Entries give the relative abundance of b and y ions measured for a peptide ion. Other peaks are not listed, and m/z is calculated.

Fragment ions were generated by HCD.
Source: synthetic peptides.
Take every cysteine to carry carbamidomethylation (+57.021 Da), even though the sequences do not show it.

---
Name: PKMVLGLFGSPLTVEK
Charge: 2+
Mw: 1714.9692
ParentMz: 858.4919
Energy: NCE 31
peaks:
  147.113: 73  # y(1)
  226.155: 83  # b(2)
  276.155: 20  # y(2)
  357.195: 75  # b(3)
  375.224: 23  # y(3)
  456.264: 39  # b(4)
  476.271: 29  # y(4)
  569.348: 56  # b(5)
  626.369: 14  # b(6)
  686.408: 94  # y(6)
  739.453: 40  # b(7)
  809.965: 18  # y(15)++
  830.462: 69  # y(8)
  886.522: 25  # b(8)
  943.543: 14  # b(9)
  977.530: 67  # y(9)
  1030.575: 18  # b(10)
  1090.614: 35  # y(10)
  1147.636: 100  # y(11)
  1260.720: 68  # y(12)
  1359.788: 30  # y(13)
  1490.829: 32  # y(14)

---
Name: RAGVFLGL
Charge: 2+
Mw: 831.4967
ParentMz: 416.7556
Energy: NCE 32
peaks:
  132.102: 45  # y(1)
  189.123: 50  # y(2)
  285.167: 2  # b(3)
  302.207: 2  # y(3)
  384.235: 26  # b(4)
  531.304: 100  # b(5)
  644.388: 36  # b(6)
  701.409: 41  # b(7)

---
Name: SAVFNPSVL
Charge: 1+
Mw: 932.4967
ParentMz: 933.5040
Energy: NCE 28
peaks:
  159.076: 3  # b(2)
  231.170: 5  # y(2)
  258.145: 24  # b(3)
  318.202: 2  # y(3)
  405.213: 10  # b(4)
  415.255: 100  # y(4)
  519.256: 21  # b(5)
  529.298: 17  # y(5)
  616.309: 4  # b(6)
  676.366: 3  # y(6)
  703.341: 8  # b(7)
  802.409: 15  # b(8)

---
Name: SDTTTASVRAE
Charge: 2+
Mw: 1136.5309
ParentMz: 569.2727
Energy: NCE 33
peaks:
  148.060: 3  # y(1)
  203.066: 35  # b(2)
  219.098: 3  # y(2)
  304.114: 18  # b(3)
  375.199: 16  # y(3)
  405.162: 2  # b(4)
  417.719: 2  # y(8)++
  474.267: 16  # y(4)
  506.209: 1  # b(5)
  561.299: 69  # y(5)
  577.246: 1  # b(6)
  632.336: 89  # y(6)
  733.384: 100  # y(7)
  834.432: 45  # y(8)
  919.448: 3  # b(9)
  935.479: 17  # y(9)
  1050.506: 2  # y(10)

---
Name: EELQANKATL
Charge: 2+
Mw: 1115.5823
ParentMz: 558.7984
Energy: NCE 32
peaks:
  132.102: 37  # y(1)
  233.150: 43  # y(2)
  259.092: 100  # b(2)
  372.177: 11  # b(3)
  373.214: 4  # y(7)++
  407.209: 2  # b(7)++
  429.756: 6  # y(8)++
  432.282: 20  # y(4)
  493.251: 2  # b(9)++
  494.277: 2  # y(9)++
  500.235: 3  # b(4)
  546.325: 29  # y(5)
  571.272: 4  # b(5)
  617.362: 79  # y(6)
  685.315: 3  # b(6)
  745.420: 34  # y(7)
  813.410: 2  # b(7)
  858.504: 26  # y(8)
  884.447: 22  # b(8)
  985.495: 7  # b(9)